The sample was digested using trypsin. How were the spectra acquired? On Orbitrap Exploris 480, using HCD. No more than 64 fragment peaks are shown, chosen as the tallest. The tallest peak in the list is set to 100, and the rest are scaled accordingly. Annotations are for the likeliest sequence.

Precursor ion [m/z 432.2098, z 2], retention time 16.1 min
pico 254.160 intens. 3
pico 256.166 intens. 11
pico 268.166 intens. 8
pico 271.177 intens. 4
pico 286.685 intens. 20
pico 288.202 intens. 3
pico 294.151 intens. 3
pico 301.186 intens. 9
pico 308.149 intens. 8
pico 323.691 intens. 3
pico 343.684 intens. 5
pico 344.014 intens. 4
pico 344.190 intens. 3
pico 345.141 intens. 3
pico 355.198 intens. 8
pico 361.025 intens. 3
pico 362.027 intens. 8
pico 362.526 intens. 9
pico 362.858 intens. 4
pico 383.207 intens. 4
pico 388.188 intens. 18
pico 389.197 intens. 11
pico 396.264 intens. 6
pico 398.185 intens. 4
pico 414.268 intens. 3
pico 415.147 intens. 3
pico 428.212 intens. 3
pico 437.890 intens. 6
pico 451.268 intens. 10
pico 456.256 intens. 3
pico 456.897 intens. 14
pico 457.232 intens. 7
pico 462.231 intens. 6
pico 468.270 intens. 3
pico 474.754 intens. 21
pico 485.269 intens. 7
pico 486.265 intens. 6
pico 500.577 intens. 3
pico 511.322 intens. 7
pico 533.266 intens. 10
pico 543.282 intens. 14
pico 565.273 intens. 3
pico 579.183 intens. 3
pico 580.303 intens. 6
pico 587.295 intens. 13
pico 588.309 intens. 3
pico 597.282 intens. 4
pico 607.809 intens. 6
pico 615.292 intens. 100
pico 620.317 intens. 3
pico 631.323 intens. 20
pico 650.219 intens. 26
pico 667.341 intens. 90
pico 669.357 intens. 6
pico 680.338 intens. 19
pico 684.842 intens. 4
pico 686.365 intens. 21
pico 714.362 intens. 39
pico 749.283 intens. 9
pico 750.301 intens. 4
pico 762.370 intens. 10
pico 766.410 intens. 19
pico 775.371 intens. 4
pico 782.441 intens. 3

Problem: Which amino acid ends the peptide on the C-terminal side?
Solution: Methionine, symbol M.

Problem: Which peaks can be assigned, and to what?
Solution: y5 = 631.32, y6 = 762.37, b3 = 389.20, b5 = 615.29, b5^2 = 308.15, b6 = 714.36, b5-H2O = 597.28, a5 = 587.30, a6 = 686.37, int(RPE) = 383.21

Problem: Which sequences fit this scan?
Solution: TMRPEVM (near certain)

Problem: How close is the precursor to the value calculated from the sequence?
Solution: The mass error is +1.1 ppm, as the calculated m/z is 432.2093.

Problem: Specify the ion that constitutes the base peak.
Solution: m/z 615.292 is b5: the first 5 residues (TMRPE), charge 1+.

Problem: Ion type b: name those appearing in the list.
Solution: b3, b5 and b6.